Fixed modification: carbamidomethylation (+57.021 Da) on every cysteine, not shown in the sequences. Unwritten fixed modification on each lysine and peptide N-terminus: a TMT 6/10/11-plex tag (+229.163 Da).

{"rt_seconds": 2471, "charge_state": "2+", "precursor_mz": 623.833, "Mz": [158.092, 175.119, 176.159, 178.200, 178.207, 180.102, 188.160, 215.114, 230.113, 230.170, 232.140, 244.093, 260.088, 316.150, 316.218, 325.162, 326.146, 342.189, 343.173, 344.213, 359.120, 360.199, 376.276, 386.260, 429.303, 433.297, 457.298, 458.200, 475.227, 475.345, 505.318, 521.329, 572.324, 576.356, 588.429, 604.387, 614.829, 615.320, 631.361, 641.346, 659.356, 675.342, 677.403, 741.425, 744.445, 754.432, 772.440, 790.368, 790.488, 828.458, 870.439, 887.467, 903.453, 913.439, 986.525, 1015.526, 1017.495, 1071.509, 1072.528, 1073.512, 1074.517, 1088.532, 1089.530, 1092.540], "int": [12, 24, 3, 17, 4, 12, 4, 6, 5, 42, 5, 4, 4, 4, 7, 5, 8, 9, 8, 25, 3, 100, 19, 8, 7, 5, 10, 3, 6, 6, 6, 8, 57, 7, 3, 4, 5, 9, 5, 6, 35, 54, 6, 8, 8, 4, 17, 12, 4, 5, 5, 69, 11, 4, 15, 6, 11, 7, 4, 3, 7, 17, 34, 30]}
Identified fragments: 175.119 (y1) | 232.140 (y2) | 360.199 (y3) | 475.227 (y4) | 675.342 (y6) | 790.368 (y7) | 903.453 (y8) | 344.213 (b1) | 457.298 (b2) | 572.324 (b3) | 659.356 (b4) | 772.440 (b5) | 887.467 (b6) | 1015.526 (b7) | 158.092 (y1-NH3) | 215.114 (y2-NH3) | 342.189 (y3-H2O) | 343.173 (y3-NH3) | 458.200 (y4-NH3) | 641.346 (b4-H2O) | 754.432 (b5-H2O) | 870.439 (b6-NH3) | 316.218 (a1) | 429.303 (a2) | 631.361 (a4) | 744.445 (a5) | 614.829 (precursor-H2O²⁺) | 615.320 (precursor-NH3²⁺) | 244.093 (DQ internal) | 316.150 (LDS internal) | 230.170 (cleaved tag)
Peptide candidates:
1. NLDSLDQGR: very high, 99%
Modifications: only the fixed ones
Molecular formula: C48[13C]4H88N15[15N]O19
Share of listed intensity explained: 67%
Backbone bonds with an ion: 8 of 8
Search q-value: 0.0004
Protein's organism: Mus musculus
Neutral mass: 1245.651 Da
Residues the ladder does not order: none

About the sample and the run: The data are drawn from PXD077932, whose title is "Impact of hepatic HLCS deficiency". Sample: Mus musculus. Sample details: run type: fraction series; material: liver; genotype: Hlcs floxed; time: 24 h fasted; tmt mix: eGFP-injected control and iCre-injected Hlcs liver knockout; fraction: 21. Protein cleavage by trypsin. MS instrument: Orbitrap Fusion Lumos | fragmentation: HCD.